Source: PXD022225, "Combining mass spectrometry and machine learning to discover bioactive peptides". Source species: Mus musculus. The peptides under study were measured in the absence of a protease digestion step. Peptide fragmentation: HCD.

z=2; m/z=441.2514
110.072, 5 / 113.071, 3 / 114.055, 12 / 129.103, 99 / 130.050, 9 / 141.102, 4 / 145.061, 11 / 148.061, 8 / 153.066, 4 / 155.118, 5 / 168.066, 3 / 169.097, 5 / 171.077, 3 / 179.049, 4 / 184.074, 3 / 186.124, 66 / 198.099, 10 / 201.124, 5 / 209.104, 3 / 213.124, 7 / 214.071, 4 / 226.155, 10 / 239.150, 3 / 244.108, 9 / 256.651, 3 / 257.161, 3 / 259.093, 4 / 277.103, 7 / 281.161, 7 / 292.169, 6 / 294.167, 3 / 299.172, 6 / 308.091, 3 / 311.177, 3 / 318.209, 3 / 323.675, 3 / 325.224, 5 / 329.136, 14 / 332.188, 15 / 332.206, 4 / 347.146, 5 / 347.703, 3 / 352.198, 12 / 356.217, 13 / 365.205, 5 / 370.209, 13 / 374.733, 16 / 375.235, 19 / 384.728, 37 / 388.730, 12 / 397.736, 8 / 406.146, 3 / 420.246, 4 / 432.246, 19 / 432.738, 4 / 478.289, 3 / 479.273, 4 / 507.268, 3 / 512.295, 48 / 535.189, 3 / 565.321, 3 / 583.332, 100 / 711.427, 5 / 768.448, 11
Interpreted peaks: 375.24 y3 +RLS; 512.30 y4 +H; 256.65 y4^2; 583.33 y5 +A; 292.17 y5^2; 711.43 y6 +K; 356.22 y6^2; 768.45 y7 +G; 384.73 y7^2; 114.06 b1 +[Acetyl]-A; 171.08 b2 +G; 299.17 b3 +K; 370.21 b4 +A; 507.27 b5 +H; 332.19 b6^2 +R; 388.73 b7^2 +L; 201.12 y2-H2O; 565.32 y5-H2O; 347.70 y6-NH3^2; 153.07 b2-H2O; 281.16 b3-H2O; 352.20 b4-H2O; 323.68 b6-NH3^2; 479.27 a5; 432.25 prec-H2O^2; 432.74 prec-NH3^2; 186.12 internal-GK; 209.10 internal-AH; 257.16 internal-GKA; 294.17 internal-HR; 365.21 internal-AHR; 478.29 internal-AHRL; 110.07 imm. H
Interpretation: [Acetyl]-AGKAHRLS - high, 99%
Modified residues: acetylation on the N-terminus
Chemical formula: C37H64N14O11
Calculated monoisotopic mass: 880.4879 Da
Backbone bonds with an ion: 7 of 7
Protein match: Pterin-4-alpha-carbinolamine dehydratase (Pcbd1, P61458)
Taxon: Mus musculus
Residues whose order the peaks leave open: none